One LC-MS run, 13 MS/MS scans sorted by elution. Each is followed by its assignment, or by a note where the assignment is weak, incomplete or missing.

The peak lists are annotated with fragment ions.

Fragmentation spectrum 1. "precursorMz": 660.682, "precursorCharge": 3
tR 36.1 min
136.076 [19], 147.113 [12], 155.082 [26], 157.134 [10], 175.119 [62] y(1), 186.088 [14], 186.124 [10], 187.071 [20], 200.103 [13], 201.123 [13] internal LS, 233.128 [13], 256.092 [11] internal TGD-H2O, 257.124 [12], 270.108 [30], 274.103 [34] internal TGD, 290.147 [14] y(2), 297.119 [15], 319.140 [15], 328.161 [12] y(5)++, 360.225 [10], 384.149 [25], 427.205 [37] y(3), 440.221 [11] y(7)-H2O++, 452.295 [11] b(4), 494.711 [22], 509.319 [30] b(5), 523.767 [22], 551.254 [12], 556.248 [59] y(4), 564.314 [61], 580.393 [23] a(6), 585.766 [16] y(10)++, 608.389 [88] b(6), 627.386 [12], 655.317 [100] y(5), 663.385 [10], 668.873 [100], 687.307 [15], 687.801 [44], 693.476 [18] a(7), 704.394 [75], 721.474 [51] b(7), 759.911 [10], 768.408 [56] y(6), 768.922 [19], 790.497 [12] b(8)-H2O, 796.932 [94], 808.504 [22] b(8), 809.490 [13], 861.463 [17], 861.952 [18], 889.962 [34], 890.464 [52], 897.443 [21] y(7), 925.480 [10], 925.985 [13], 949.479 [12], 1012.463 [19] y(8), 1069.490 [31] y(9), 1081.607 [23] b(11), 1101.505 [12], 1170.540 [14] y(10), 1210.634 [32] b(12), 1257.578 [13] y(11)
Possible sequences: {"RPVVGVLSTGDEIVEHDR via the M+2 peak": "high"}
Share of listed intensity explained: 47%

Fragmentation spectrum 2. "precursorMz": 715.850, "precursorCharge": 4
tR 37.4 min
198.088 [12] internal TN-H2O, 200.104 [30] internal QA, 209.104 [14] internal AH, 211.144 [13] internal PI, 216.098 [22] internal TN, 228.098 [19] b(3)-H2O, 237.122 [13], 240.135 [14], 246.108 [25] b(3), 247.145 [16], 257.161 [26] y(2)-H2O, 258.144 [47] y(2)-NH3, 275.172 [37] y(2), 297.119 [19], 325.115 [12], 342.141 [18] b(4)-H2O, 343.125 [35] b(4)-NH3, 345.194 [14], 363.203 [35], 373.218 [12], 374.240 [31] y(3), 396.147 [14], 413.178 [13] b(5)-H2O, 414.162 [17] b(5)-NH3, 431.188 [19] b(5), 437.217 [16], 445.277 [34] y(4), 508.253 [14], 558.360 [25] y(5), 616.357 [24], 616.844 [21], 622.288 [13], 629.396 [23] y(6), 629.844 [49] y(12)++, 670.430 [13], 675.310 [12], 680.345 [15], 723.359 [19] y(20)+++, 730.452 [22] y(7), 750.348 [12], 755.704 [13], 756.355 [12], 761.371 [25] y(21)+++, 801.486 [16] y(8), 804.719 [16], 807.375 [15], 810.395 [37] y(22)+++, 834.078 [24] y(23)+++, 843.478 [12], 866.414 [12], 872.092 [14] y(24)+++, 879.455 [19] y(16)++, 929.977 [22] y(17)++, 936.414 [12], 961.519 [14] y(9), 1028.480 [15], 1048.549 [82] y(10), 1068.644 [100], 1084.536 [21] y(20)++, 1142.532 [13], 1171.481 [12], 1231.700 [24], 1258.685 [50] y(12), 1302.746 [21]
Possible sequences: {"SGTNAFNN[+0.9840]GHTYQAHPISC[+57.0215]ATALAVQK via the M+1 peak": "low", "SGTNAFNNGHTYQAHPISC[+57.0215]ATALAVQK via the M+2 peak": "low"}
A deamidated peptide is hard to tell from a heavier isotope of the unmodified one.

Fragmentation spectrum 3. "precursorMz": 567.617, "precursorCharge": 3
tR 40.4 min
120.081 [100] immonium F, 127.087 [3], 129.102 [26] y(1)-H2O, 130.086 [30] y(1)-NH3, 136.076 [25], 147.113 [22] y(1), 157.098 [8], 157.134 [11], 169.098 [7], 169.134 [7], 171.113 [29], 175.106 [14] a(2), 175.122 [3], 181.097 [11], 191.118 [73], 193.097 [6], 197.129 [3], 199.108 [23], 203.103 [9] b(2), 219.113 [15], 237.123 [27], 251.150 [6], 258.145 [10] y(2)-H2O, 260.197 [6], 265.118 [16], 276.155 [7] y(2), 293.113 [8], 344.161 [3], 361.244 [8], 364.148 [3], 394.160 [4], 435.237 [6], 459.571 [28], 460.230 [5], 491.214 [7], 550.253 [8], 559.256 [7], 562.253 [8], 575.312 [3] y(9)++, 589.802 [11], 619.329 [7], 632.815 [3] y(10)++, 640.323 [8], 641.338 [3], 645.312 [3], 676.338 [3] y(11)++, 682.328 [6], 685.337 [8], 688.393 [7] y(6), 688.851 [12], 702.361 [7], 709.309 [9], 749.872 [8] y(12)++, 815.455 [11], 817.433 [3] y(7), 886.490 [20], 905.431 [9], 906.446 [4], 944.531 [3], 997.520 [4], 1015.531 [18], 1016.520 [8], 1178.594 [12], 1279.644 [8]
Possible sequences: {"TTFSDK[+57.0215]FEVEAIEK": "medium"}

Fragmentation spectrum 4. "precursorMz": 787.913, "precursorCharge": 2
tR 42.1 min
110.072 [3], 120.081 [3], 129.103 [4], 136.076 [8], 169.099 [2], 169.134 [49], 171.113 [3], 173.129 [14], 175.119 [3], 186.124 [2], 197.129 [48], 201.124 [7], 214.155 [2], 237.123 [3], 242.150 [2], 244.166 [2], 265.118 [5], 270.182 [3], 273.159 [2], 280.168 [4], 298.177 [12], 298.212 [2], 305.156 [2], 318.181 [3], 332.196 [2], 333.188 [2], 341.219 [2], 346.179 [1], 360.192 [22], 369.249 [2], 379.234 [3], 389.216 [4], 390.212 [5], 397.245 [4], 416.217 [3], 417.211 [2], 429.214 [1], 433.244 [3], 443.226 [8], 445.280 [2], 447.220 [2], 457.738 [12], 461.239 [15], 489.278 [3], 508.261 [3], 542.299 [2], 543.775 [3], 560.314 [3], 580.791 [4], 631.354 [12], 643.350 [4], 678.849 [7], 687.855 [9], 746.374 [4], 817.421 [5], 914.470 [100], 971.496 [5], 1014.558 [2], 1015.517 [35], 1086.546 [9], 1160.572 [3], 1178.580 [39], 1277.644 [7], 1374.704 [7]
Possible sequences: no peptide assigned

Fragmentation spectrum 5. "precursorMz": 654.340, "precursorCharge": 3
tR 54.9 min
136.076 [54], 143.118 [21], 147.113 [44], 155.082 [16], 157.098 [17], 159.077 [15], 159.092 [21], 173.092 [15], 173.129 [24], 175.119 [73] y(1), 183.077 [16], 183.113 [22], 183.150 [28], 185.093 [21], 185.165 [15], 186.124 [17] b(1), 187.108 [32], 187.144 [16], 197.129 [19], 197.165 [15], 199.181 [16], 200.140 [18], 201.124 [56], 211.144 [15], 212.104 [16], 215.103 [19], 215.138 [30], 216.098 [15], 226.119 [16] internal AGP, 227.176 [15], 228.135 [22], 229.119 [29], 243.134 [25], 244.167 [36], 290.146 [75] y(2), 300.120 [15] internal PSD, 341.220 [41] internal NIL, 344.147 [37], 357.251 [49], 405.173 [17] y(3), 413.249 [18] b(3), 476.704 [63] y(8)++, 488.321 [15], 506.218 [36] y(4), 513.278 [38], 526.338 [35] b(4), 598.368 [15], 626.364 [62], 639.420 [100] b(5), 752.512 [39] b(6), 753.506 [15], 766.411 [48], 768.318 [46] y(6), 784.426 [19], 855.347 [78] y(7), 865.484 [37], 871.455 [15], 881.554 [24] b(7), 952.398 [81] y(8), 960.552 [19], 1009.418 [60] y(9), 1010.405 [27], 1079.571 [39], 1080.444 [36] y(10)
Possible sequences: {"[+57.0215]-KNILLIEAGPSDFTDDR": "medium", "K[+57.0215]NILLIEAGPSDFTDDR": "very low"}
The peaks do not settle the modification site.

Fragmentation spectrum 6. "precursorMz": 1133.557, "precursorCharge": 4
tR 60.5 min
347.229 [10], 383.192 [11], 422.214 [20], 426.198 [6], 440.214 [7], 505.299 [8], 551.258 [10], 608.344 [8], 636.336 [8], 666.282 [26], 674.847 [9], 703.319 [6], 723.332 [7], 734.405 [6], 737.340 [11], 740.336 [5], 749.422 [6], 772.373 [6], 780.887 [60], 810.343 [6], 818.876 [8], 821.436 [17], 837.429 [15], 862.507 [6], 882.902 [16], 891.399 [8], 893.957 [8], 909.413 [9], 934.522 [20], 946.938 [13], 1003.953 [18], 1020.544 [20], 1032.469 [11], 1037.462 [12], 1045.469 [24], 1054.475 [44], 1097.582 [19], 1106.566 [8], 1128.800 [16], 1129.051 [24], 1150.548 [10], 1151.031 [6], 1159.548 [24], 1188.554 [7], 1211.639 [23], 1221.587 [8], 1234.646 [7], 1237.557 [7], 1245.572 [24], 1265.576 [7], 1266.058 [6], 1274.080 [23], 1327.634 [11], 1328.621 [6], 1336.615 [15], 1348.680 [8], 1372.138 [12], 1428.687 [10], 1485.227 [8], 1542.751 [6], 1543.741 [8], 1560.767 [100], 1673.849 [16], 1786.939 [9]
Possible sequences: no reliable match

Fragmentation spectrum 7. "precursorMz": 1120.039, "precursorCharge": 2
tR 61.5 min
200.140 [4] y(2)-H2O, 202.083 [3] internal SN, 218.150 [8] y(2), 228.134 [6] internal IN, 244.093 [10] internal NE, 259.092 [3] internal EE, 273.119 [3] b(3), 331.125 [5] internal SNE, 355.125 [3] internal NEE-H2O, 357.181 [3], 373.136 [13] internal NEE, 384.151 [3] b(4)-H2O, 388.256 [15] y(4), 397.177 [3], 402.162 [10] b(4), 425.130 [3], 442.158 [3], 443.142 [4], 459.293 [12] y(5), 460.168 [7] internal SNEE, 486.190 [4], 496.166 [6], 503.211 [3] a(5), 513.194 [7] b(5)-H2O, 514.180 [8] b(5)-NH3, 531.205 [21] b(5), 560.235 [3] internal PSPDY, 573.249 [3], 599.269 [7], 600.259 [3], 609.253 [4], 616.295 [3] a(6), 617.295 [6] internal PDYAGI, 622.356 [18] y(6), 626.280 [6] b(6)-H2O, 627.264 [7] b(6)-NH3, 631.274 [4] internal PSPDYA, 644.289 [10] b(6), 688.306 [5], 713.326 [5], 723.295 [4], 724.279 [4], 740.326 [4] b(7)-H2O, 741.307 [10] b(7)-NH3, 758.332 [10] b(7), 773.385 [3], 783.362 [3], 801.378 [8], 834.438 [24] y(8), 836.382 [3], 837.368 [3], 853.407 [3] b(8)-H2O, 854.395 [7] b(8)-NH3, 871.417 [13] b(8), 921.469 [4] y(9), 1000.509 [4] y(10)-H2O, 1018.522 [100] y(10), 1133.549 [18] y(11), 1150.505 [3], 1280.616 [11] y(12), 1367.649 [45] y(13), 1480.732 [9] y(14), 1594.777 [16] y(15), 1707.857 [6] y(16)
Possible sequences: {"ASNEEINISFDPSPDYAGIAK via the M+1 peak": "high"}
Share of listed intensity explained: 86%

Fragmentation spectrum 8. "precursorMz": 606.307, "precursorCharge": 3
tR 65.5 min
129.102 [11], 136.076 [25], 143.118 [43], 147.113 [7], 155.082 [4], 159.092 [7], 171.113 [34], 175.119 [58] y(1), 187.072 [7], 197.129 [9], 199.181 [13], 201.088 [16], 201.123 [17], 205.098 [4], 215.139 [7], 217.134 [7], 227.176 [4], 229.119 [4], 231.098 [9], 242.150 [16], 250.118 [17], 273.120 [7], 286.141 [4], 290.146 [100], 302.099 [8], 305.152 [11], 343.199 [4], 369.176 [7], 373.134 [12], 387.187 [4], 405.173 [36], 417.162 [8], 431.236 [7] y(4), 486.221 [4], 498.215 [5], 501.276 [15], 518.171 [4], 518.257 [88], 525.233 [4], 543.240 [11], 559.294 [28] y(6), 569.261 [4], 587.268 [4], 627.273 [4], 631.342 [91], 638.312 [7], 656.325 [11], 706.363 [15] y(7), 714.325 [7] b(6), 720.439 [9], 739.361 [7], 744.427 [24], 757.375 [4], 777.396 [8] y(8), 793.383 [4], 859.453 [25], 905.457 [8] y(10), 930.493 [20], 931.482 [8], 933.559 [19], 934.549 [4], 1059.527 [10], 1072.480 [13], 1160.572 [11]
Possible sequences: {"N[+0.9840]HFLNSVVGAAFGAAGQR": "low", "NHFLN[+0.9840]SVVGAAFGAAGQR": "very low"}
The peaks do not settle the modification site.

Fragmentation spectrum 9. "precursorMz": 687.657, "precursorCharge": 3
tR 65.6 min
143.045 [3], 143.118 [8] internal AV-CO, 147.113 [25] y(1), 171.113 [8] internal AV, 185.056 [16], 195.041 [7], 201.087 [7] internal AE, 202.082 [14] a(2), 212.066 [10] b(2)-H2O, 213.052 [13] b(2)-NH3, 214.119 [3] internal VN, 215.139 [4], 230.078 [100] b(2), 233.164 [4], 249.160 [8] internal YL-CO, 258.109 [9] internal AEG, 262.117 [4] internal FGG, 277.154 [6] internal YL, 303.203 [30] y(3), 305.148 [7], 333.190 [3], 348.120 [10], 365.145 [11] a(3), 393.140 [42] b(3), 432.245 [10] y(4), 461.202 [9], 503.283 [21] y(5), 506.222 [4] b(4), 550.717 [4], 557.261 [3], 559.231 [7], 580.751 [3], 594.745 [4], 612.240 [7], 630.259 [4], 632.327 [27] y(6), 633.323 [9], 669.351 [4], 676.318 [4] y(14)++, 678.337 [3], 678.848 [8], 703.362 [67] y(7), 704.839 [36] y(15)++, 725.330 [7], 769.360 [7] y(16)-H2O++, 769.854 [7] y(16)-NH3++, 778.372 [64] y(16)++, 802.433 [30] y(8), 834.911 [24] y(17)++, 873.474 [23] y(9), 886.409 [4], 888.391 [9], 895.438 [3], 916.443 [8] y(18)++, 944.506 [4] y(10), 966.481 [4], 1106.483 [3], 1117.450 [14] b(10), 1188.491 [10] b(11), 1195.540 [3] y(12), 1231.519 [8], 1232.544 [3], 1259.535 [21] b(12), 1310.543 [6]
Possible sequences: {"DNYLFGGVNDAAVAEAEGVK with a sodium ion in place of a proton (+21.982 Da) (unlocalised)": "fairly high"}

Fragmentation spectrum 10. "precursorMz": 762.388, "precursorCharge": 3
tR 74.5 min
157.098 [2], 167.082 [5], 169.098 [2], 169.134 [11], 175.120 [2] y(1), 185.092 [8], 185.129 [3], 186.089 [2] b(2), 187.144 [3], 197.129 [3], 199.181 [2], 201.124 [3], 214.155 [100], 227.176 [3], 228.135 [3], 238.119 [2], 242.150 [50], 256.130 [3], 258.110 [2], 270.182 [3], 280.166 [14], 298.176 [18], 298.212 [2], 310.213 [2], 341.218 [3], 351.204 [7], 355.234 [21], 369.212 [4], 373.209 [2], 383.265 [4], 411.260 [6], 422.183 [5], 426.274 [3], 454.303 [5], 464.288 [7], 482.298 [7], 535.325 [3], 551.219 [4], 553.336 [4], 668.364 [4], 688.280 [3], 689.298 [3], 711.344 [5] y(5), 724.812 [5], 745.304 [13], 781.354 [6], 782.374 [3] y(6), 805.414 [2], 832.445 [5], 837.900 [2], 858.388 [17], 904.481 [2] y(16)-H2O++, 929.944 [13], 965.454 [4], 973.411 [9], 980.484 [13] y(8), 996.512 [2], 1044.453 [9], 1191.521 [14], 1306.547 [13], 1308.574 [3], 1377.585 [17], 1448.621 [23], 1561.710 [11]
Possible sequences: {"GQASDASLSFVQLPTAPEYFR via the M+1 peak": "very low"}

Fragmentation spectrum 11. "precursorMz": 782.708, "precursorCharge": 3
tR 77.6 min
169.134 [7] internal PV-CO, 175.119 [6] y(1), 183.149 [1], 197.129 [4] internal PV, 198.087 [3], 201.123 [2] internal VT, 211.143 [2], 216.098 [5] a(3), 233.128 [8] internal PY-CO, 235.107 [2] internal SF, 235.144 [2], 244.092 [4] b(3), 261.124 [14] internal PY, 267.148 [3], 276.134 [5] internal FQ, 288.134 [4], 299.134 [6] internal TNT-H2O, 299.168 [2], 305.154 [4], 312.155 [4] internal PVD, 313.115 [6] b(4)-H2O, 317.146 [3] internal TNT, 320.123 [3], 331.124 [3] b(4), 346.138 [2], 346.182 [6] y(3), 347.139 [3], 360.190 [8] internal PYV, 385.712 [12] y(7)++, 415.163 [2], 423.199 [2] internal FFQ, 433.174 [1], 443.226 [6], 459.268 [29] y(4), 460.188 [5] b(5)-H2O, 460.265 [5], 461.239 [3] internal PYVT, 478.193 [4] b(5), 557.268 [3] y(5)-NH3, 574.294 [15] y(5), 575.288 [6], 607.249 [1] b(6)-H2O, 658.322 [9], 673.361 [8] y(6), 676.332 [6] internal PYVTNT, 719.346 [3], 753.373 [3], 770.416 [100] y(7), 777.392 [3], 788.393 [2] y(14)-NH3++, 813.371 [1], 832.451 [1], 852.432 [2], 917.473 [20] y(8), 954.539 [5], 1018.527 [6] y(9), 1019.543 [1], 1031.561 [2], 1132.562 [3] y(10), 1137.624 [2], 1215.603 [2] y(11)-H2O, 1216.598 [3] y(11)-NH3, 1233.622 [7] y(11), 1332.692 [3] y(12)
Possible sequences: {"GDASFFQPYVTNTFPVDLGNR via the M+1 peak": "low", "GDASFFQ[+0.9840]PYVTNTFPVDLGNR": "low"}
A deamidated peptide is hard to tell from a heavier isotope of the unmodified one.

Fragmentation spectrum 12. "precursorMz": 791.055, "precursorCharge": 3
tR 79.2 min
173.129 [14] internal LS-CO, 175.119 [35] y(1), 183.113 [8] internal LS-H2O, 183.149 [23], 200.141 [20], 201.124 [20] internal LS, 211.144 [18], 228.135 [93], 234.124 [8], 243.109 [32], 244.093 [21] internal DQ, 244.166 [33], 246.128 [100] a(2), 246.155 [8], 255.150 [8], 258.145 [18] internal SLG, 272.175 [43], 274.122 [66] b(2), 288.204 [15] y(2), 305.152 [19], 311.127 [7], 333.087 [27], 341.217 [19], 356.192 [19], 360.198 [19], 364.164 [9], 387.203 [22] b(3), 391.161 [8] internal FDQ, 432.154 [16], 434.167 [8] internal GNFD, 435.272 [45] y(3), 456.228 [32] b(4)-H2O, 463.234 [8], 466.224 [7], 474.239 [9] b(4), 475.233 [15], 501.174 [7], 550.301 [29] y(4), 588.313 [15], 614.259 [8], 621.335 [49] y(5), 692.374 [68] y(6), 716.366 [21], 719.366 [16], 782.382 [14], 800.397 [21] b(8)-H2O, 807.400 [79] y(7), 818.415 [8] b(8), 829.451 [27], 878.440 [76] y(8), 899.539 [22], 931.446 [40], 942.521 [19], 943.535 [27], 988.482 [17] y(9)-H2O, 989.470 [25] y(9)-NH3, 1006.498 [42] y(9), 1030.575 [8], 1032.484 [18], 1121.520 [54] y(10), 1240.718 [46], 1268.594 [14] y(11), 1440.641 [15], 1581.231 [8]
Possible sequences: {"C[+57.0215]ILSLGSSIGNFDQADAADFLR via the M+1 peak": "fairly high", "C[+57.0215]ILSLGSSIGN[+0.9840]FDQADAADFLR": "very low"}
A deamidated peptide is hard to tell from a heavier isotope of the unmodified one.
Share of listed intensity explained: 54%

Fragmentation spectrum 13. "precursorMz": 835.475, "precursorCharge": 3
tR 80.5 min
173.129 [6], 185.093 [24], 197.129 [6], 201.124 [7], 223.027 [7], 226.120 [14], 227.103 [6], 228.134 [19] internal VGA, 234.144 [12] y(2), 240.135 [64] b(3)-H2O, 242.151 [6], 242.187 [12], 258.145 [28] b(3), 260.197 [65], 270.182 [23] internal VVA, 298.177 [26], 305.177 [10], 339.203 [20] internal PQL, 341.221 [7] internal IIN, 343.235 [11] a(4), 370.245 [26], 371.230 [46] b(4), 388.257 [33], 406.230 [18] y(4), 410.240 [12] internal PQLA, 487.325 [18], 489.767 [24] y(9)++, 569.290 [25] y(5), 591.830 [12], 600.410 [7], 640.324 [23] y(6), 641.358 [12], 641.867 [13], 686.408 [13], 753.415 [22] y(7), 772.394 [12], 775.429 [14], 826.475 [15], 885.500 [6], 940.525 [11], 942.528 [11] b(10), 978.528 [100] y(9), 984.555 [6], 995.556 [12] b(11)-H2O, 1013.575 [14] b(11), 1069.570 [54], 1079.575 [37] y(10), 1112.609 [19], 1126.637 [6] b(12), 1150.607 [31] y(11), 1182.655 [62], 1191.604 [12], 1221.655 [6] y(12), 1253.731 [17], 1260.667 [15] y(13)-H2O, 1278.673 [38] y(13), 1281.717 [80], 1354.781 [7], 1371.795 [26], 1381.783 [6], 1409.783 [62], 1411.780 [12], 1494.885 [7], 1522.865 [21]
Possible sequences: {"GSIINTASVVALVGAATPQLAYTASK via the M+1 peak": "fairly high"}
Share of listed intensity explained: 45%

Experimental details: Origin (species): Verticillium dahliae JR2. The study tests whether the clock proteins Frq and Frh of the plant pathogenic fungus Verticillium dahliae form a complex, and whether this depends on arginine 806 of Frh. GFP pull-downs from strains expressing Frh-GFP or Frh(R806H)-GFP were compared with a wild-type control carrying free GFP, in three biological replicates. Sample conditions: strain: JR2; material: mycelium; medium: simulated xylem medium (liquid); time: 2 days. The protein sample was treated with trypsin for digestion. The instrument in this experiment was Q Exactive HF; ions were fragmented by HCD.